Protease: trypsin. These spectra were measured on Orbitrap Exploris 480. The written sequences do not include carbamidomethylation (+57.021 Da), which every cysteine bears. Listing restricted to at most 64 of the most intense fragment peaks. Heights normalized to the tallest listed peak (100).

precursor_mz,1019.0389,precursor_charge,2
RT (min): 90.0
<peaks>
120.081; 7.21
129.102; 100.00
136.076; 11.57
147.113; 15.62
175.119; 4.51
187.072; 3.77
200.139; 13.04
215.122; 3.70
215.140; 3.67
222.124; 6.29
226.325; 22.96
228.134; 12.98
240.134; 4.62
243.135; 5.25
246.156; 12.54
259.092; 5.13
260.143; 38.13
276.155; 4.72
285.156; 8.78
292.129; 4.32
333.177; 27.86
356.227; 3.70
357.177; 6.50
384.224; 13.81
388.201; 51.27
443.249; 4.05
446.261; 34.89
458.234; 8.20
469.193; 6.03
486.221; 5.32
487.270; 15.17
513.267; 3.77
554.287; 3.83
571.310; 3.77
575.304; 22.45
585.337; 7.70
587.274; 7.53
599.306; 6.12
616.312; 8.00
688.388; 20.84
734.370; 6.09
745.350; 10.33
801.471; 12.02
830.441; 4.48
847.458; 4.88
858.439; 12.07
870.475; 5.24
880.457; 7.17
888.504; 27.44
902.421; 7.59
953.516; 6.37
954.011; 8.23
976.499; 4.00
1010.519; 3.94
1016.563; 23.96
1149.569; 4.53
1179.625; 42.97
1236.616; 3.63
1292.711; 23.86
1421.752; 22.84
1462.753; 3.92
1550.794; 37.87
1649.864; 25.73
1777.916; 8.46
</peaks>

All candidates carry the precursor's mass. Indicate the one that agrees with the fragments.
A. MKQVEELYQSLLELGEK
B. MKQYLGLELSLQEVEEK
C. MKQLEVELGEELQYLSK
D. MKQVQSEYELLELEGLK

Selected: A, MKQVEELYQSLLELGEK. Number of matched b and y ions: 24 for A, 7 for B, 8 for C and 12 for D.

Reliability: 0.90
What each peak is:
| m/z | ion |
|---|---|
| 147.113 | y1 |
| 276.155 | y2 |
| 333.177 | y3 |
| 446.261 | y4 |
| 575.304 | y5 |
| 688.388 | y6 |
| 801.471 | y7 |
| 888.504 | y8 |
| 1016.563 | y9 |
| 1179.625 | y10 |
| 1292.711 | y11 |
| 1421.752 | y12 |
| 1550.794 | y13 |
| 1649.864 | y14 |
| 1777.916 | y15 |
| 953.516 | y16 2+ |
| 260.143 | b2 |
| 388.201 | b3 |
| 487.270 | b4 |
| 616.312 | b5 |
| 745.350 | b6 |
| 858.439 | b7 |
| 1149.569 | b9 |
| 1462.753 | b12 |
| 129.102 | y1-H2O |
| 880.457 | y15-H2O 2+ |
| 830.441 | a7 |
| 1010.519 | prec-NH3 2+ |
| 187.072 | internal-GE |
| 200.139 | internal-QV-CO |
| 215.140 | internal-EL-CO |
| 228.134 | internal-QV |
| 243.135 | internal-EL |
| 259.092 | internal-EE |
| 292.129 | internal-YQ |
| 356.227 | internal-KQV |
| 357.177 | internal-QVE |
| 443.249 | internal-SLLE |
| 486.221 | internal-QVEE |
| 136.076 | imm. Y |
| 954.011 | y16 2+ isotope |